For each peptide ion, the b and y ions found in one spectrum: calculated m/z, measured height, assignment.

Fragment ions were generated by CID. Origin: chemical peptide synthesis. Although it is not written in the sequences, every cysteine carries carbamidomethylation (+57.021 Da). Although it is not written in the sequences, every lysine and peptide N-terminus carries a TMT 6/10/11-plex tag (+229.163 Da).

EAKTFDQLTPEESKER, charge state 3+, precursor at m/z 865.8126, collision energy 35
331.213	40	y3^2
359.213	53	b1
374.729	107	y4^2
430.250	93	b2
439.251	80	y5^2
444.781	27	b4^2
503.772	27	y6^2
518.316	40	b5^2
552.298	306	y7^2
575.829	999	b6^2
602.822	120	y8^2
639.858	333	b7^2
659.364	67	y9^2
661.419	40	y3
696.400	453	b8^2
723.393	719	y10^2
746.924	559	b9^2
748.451	133	y4
780.907	80	y11^2
787.508	306	b3
795.451	133	b10^2
854.441	40	y12^2
877.494	80	y5
888.555	27	b4
904.965	40	y13^2
924.493	67	b12^2
968.009	53	b13^2
1006.537	53	y6
1035.624	53	b5
1083.594	40	y14^2
1103.589	693	y7
1119.113	67	y15^2
1146.638	40	b14^2
1150.651	853	b6
1204.637	213	y8
1211.159	426	b15^2
1278.709	53	b7
1317.721	67	y9
1391.793	40	b8
1445.780	133	y10
1492.841	53	b9
1560.807	53	y11

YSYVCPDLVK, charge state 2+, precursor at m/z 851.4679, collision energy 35
376.276	390	y1
393.234	170	b1
475.344	120	y2
480.266	190	b2
588.428	949	y3
643.329	410	b3
703.455	60	y4
742.397	589	b4
800.508	689	y5
902.428	500	b5
960.539	589	y6
1059.607	280	y7
1114.508	999	b7
1222.670	180	y8
1227.592	180	b8
1309.702	350	y9
1326.660	310	b9

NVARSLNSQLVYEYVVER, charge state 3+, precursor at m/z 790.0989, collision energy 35
304.162	20	y2
335.714	40	b4^2
344.213	70	b1
379.230	30	b5^2
403.230	50	y3
435.772	20	b6^2
443.282	70	b2
479.237	30	y7^2
492.793	90	b7^2
502.298	70	y4
514.319	110	b3
528.772	40	y8^2
536.309	90	b8^2
585.314	40	y9^2
600.338	460	b9^2
649.343	40	y10^2
656.880	559	b10^2
665.362	450	y5
670.420	20	b4
692.859	110	y11^2
706.415	949	b11^2
749.880	20	y12^2
757.452	100	b5
794.404	80	y6
849.938	10	y14^2
852.468	999	b13^2
870.536	50	b6
927.989	30	y15^2
933.999	579	b14^2
957.468	669	y7
963.508	120	y16^2
983.533	330	b15^2
984.579	170	b7
1013.042	140	y17^2
1033.068	130	b16^2
1056.536	370	y8
1071.611	120	b8
1097.589	170	b17^2
1169.620	180	y9
1199.669	60	b9
1297.679	40	y10
1312.753	50	b10
1384.711	40	y11
1411.822	50	b11
1498.754	20	y12
1611.838	10	y13
1698.870	10	y14

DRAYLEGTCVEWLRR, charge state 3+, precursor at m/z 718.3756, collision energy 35
251.153	10	b2^2
315.695	150	y4^2
331.220	10	y2
345.197	130	b1
368.203	20	b4^2
380.217	10	y5^2
424.745	10	b5^2
429.751	10	y6^2
444.304	20	y3
489.266	120	b6^2
501.298	40	b2
509.766	30	y7^2
517.777	20	b7^2
560.290	20	y8^2
568.301	60	b8^2
572.335	20	b3
588.801	360	y9^2
630.383	110	y4
648.316	130	b9^2
653.322	20	y10^2
697.850	200	b10^2
709.864	90	y11^2
735.399	20	b4
759.426	20	y5
762.372	240	b11^2
791.396	60	y12^2
826.914	160	y13^2
848.483	50	b5
855.411	80	b12^2
858.494	20	y6
904.965	180	y14^2
911.953	120	b13^2
977.525	210	b6
990.004	999	b14^2
1018.525	20	y7
1034.547	30	b7
1135.594	30	b8
1176.594	20	y9
1523.736	50	b11

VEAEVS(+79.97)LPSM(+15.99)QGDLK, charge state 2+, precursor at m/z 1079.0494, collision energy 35
329.239	130	b1
376.276	649	y1
458.281	140	b2
489.360	430	y2
512.271	30	y7^2
529.318	120	b3
560.797	60	y8^2
604.387	110	y3
617.339	140	y9^2
658.361	310	b4
661.408	110	y4
700.838	130	y10^2
750.373	130	y11^2
757.429	390	b5
789.467	150	y5
814.894	110	y12^2
850.412	280	y13^2
914.934	260	y14^2
924.428	270	b6
936.502	240	y6
1023.534	270	y7
1037.512	999	b7
1120.587	679	y8
1134.565	100	b8
1221.597	140	b9
1233.671	220	y9
1368.632	110	b10
1400.669	180	y10
1496.691	60	b11
1499.738	80	y11
1553.712	60	b12
1628.780	30	y12
1668.739	100	b13
1699.818	20	y13
1781.823	230	b14
1828.860	260	y14